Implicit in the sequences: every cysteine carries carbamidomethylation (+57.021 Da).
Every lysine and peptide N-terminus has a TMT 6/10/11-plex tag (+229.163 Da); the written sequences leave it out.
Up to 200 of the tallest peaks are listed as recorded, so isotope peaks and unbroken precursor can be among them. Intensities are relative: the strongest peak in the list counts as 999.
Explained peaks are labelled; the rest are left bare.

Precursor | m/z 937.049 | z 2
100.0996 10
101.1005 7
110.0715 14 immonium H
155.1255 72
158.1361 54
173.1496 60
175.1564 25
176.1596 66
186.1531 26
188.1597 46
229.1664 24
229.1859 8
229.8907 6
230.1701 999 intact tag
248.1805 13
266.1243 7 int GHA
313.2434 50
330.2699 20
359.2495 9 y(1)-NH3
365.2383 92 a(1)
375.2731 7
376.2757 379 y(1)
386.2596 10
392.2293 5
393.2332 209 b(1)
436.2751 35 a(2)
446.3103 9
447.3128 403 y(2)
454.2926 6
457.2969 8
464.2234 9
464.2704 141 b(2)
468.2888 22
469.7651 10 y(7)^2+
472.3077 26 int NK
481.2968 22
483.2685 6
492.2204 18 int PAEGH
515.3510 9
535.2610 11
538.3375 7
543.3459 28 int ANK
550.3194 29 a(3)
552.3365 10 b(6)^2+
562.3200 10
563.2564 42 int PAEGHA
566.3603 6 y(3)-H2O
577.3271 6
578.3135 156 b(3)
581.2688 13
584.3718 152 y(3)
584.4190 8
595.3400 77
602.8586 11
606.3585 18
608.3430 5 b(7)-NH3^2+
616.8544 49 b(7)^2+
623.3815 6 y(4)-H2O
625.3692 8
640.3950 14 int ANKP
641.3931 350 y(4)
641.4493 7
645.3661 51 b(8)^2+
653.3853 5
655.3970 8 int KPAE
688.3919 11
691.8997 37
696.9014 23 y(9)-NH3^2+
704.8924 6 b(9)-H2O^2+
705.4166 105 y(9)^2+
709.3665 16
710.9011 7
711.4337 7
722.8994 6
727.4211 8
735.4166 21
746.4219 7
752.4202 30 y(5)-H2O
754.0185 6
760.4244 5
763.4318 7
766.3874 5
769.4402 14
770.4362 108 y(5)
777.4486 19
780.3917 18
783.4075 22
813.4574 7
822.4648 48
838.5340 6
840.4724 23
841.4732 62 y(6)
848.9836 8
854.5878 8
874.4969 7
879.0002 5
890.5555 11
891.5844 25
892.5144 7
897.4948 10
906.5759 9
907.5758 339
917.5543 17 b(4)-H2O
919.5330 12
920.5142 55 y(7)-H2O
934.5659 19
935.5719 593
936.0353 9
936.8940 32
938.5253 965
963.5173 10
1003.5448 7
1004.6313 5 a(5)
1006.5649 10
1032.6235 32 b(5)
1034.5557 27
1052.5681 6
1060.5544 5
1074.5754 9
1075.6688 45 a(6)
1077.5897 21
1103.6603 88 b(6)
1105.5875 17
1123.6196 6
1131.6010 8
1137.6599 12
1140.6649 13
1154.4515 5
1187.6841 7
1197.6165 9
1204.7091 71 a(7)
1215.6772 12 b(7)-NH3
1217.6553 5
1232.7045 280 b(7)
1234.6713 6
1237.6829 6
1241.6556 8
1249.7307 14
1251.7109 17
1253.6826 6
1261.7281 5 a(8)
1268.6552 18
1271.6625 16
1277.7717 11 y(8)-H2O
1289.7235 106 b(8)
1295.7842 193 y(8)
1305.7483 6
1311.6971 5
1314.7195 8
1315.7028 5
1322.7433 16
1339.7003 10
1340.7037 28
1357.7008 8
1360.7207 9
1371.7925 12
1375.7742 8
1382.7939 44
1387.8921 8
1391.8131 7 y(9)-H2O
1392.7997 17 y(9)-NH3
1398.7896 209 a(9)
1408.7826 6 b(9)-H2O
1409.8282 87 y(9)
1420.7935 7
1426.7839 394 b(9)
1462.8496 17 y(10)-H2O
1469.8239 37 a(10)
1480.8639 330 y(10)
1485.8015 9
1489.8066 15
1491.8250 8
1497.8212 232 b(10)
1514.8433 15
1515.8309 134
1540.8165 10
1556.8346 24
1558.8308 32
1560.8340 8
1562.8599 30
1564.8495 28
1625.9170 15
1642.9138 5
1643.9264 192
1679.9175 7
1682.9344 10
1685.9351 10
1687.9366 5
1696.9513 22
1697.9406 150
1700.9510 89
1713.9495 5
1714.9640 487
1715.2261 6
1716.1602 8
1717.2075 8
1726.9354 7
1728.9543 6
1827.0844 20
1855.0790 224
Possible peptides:
#1 YANKPAEGHAK - 99%
Modifications: only the fixed ones
Monoisotopic mass: 1872.0826 Da
Explained intensity: 53%
Cleavages seen: 10 of 10
Protein match: Large ribosomal subunit protein uL3 (rplC, P60448)
Order not shown by the fragments: none

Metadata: Species of origin: Staphylococcus aureus. Proteolysis was carried out with trypsin. Instrument used: Q Exactive.